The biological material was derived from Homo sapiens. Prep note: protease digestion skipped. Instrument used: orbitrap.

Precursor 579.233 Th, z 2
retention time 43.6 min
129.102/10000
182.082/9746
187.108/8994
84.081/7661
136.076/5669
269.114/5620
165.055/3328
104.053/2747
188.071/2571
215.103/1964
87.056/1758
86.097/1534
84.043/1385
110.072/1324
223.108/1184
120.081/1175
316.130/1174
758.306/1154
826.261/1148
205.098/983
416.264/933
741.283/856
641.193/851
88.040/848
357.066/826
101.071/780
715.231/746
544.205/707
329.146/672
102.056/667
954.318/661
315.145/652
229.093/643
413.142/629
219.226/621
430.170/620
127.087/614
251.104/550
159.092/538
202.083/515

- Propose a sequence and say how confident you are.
  DVNSNNNMSY - 99%

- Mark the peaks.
  y1 +Y = 182.082, y2 +S = 269.114, b2 +DV = 215.103, b3 +N = 329.146, b7 = 758.306, y2-H2O = 251.104, b7-NH3 = 741.283, a1 = 88.040, a2 = 187.108, internal NS = 202.083, internal NN = 229.093, internal NSNN = 430.170, imm(N) = 87.056, imm(M) = 104.053, imm(Y) = 136.076

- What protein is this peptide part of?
  Activating transcription factor 7-interacting protein 1 (ATF7IP, Q6VMQ6), residues 680 to 689.